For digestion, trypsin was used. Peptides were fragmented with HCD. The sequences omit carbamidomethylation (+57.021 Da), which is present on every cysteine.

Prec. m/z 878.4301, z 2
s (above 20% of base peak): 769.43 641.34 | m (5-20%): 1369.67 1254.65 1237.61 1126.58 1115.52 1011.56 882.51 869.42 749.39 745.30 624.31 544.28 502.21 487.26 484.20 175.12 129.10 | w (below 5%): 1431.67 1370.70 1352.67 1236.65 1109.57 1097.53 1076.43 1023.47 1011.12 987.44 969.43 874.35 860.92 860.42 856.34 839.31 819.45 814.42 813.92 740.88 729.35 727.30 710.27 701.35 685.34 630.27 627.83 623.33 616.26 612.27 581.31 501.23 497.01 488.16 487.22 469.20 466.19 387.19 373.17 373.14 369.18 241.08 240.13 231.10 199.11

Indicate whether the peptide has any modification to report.
No reportable modification.

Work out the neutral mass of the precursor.
Mass (neutral) 1754.846 Da, computed as (m/z − 1.00728) × 2.

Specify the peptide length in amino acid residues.
It has 15 residues.

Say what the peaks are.
641.34 = y6, 769.43 = y7, 869.42 = parent-H2O++, 1369.67 = y12, 1011.56 = y9, 749.39 = y13++, 484.20 = b4-H2O, 882.51 = y8, 1254.65 = y11, 1126.58 = y10, 544.28 = y5, 1115.52 = b9, 624.31 = y6-NH3, 745.30 = b6, 175.12 = y1, 487.26 = y4, 1237.61 = y11-NH3, 502.21 = b4, 612.27 = b5-H2O, 727.30 = b6-H2O, 874.35 = b7, 501.23 = int(EKDQ), 488.16 = int(DQDE), 685.34 = y12++, 369.18 = b3-H2O, 1109.57 = y10-NH3, 231.10 = a2, 630.27 = b5, 373.14 = int(QDE), 487.22 = int(KDQD), 627.83 = y11++, 740.88 = y13-NH3++, 199.11 = int(PT), 856.34 = b7-H2O, 387.19 = b3, 373.17 = int(EKD), 623.33 = y6-H2O, 241.08 = b2-H2O

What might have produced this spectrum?
EEKDQDELKPGPTNR
Estimated confidence: secure

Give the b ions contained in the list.
b3, b4, b5, b6, b7 and b9.

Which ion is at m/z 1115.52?
For m/z 1115.52, the assignment is b9: the first 9 residues (EEKDQDELK), charge 1+.

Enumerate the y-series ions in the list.
y1, y4, y5, y6, y7, y8, y9, y10, y11, y12 and y13.